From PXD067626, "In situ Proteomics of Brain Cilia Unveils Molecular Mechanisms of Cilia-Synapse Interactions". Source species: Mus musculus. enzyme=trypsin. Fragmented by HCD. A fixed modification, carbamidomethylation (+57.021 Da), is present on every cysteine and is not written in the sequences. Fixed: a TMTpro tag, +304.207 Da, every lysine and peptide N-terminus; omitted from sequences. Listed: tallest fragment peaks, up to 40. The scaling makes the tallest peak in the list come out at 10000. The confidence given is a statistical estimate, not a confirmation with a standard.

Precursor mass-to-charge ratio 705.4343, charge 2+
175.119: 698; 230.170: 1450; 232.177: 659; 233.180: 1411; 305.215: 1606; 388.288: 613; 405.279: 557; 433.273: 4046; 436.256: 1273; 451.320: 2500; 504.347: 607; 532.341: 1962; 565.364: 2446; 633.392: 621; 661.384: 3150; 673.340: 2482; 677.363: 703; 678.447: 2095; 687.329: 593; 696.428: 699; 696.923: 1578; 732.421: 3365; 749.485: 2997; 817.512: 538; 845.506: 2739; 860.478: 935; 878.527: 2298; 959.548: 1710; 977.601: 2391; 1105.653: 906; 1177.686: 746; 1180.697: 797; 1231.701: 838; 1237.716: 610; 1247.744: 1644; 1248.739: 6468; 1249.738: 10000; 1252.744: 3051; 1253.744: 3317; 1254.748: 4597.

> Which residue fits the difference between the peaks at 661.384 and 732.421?
The two peaks differ by 71.037; this matches alanine (A), residue mass 71.037.

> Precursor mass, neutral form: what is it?
With 1.00728 as the proton mass, (m/z − 1.00728) × 2 = 1408.854 Da.

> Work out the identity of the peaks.
cleaved tag = 305.215, a(1) = 405.279, b(1) = 433.273, y(1) = 451.320, a(2) = 504.347, b(2) = 532.341, y(2) = 565.364, a(3) = 633.392, b(3) = 661.384, y(3) = 678.447, prec-H2O++ = 696.428, prec-NH3++ = 696.923, b(4) = 732.421, y(4) = 749.485, a(5) = 817.512, b(5) = 845.506, y(5) = 878.527, b(6) = 959.548, y(6) = 977.601

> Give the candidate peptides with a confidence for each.
QVEALNK
Estimated probability: 95%
Alternative assignments: n/a

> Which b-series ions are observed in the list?
b1, b2, b3, b4, b5 and b6.

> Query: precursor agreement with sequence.
The m/z calculates to 705.4340, so the error is +0.4 ppm.